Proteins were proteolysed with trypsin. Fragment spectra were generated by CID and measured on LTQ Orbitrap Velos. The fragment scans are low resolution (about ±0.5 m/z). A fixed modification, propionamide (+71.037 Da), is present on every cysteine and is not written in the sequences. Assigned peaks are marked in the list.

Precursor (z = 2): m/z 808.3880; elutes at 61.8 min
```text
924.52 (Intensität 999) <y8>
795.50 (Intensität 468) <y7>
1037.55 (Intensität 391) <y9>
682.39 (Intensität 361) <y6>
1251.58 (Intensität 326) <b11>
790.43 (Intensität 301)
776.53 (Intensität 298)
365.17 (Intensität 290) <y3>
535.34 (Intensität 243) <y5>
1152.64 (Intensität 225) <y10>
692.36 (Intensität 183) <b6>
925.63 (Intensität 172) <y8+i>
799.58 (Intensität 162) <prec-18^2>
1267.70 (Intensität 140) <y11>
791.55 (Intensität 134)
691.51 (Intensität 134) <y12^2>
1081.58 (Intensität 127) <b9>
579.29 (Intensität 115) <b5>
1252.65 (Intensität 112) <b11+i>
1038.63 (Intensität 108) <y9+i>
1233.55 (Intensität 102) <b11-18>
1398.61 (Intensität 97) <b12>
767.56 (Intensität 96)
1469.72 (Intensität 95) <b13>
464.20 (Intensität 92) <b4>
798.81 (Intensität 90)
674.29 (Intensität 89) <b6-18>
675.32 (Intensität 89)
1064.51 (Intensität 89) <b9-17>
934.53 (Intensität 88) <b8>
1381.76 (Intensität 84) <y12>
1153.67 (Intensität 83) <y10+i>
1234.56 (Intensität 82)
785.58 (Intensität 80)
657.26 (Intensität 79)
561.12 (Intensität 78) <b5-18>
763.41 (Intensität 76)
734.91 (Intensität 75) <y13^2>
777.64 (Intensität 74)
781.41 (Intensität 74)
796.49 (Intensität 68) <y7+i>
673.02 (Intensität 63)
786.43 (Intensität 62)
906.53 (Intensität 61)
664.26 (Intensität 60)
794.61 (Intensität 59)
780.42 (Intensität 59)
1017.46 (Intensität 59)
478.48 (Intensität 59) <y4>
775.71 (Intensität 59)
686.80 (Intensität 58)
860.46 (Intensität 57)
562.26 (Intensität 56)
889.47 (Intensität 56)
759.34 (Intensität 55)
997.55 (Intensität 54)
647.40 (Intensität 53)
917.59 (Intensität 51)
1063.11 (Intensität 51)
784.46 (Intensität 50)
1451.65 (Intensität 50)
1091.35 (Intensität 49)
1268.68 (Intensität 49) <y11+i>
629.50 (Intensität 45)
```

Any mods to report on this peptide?
Yes, namely oxidation on M9.

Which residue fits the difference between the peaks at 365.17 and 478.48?
Here the gap is 113.31, a match for leucine or isoleucine (L/I) with its residue mass of 113.08.

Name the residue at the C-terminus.
Residue: lysine (K).

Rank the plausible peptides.
  FSNDDIELM(ox)GIFAK (secure)

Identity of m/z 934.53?
The ion b8 accounts for m/z 934.53: the first 8 residues (FSNDDIEL), charge 1+.

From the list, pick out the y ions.
y3, y4, y5, y6, y7, y8, y9, y10, y11, y12 and y13.